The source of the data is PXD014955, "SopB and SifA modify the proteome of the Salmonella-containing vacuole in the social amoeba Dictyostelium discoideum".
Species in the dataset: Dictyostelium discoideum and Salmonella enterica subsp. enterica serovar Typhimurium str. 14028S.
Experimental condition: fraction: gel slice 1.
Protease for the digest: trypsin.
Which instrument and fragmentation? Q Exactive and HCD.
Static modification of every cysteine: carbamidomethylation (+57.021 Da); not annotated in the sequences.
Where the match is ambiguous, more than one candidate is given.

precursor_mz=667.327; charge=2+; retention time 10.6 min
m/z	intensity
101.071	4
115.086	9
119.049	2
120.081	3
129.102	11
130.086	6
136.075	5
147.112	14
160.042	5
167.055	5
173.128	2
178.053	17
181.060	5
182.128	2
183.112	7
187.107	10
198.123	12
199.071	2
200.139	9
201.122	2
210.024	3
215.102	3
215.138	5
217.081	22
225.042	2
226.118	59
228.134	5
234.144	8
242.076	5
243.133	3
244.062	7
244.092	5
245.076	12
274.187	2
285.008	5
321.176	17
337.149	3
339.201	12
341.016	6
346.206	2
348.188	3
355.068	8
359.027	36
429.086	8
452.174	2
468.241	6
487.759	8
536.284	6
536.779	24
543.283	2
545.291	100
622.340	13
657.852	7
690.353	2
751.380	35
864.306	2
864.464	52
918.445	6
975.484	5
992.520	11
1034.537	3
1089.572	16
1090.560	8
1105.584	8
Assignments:
  545.291 y_10^2
  226.118 internal PQ
  864.464 y_8
  751.380 y_7
  536.779 y_10-17^2
  217.081 a_2
  321.176 y_3
  1089.572 y_10
  147.112 y_1
  622.340 y_6
  198.123 internal PQ-28
  339.201 internal PQI
  245.076 b_2
  992.520 y_9
  129.102 y_1-18
  487.759 y_9-18^2
  234.144 y_2
  183.112 internal IS-18
  468.241 internal EPQI
  536.284 y_10-18^2
  130.086 y_1-17
  215.138 internal TI
  101.071 imm Q
  243.133 internal IE
  201.122 internal IS
  173.128 internal IS-28
  452.174 b_4-18
Assignment: DEPQIESTISSK (confident)
Modified residues: none
Chemical formula: C55H92N14O24
Calculated monoisotopic mass: 1332.6409 Da
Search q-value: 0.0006
Protein: Poly [ADP-ribose] polymerase (DDB_G0286613, Q54LJ4)
Protein's organism: Dictyostelium discoideum
Precursor neutral mass: 1332.639 Da